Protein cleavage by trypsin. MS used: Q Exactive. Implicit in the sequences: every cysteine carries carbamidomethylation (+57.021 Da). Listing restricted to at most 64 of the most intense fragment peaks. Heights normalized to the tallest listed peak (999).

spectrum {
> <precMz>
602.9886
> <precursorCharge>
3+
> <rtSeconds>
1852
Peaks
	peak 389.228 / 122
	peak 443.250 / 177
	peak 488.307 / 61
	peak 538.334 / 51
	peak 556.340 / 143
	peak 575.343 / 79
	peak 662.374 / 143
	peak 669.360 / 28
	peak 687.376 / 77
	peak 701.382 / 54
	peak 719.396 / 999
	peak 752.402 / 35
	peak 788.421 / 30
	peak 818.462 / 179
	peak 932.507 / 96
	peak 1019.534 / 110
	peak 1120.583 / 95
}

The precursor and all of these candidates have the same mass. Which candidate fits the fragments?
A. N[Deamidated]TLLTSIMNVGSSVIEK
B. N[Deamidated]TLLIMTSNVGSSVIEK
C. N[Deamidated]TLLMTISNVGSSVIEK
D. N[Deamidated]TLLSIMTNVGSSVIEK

Option B. Matched ions (b and y): 7 for A, 12 for B, 9 for C and 7 for D.

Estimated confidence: fairly high, 95%
Annotated peaks: 443.250 [b4], 488.307 [y4], 556.340 [b5], 575.343 [y5], 662.374 [y6], 669.360 [b6-H2O], 687.376 [b6], 701.382 [y7-H2O], 719.396 [y7], 788.421 [b7], 818.462 [y8], 932.507 [y9], 1019.534 [y10], 1120.583 [y11]